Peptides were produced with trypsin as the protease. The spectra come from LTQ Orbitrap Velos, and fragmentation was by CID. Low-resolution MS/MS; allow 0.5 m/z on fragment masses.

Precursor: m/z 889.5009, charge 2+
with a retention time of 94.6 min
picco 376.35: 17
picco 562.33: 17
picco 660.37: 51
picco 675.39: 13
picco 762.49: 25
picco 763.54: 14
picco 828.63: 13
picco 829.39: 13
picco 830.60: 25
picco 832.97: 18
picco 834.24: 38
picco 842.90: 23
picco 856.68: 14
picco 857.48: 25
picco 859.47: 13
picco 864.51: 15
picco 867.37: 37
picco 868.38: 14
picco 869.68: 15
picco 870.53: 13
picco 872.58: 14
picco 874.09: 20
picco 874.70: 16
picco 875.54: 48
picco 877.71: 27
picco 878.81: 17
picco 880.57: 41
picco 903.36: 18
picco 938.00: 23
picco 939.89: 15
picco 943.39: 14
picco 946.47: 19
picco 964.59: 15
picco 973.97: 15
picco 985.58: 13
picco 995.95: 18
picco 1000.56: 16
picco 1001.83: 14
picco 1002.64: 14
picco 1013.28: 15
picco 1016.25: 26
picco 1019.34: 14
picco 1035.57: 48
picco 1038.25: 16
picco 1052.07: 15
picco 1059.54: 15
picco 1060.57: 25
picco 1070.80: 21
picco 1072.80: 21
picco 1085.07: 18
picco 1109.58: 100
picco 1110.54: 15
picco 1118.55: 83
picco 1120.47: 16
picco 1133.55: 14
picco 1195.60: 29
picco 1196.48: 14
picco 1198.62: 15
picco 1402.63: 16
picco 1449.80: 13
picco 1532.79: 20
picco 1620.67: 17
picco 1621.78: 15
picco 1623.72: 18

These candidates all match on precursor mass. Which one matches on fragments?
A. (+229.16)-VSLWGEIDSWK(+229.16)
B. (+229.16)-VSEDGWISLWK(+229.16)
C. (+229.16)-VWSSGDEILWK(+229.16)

The answer is B. Tally of matched b and y ions: 5 for A, 11 for B and 5 for C.

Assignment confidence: 99%
Fragment assignments: y7 (1118.55), b4 (660.37), y5 (875.54), precursor-H2O²⁺ (880.57), y5-H2O (857.48), y4 (762.49), b6 (903.36), y2 (562.33), y1 (376.35), b10 (1402.63), b9-H2O (1198.62), y4 iso1 (763.54), y10 (1449.80), y3 (675.39)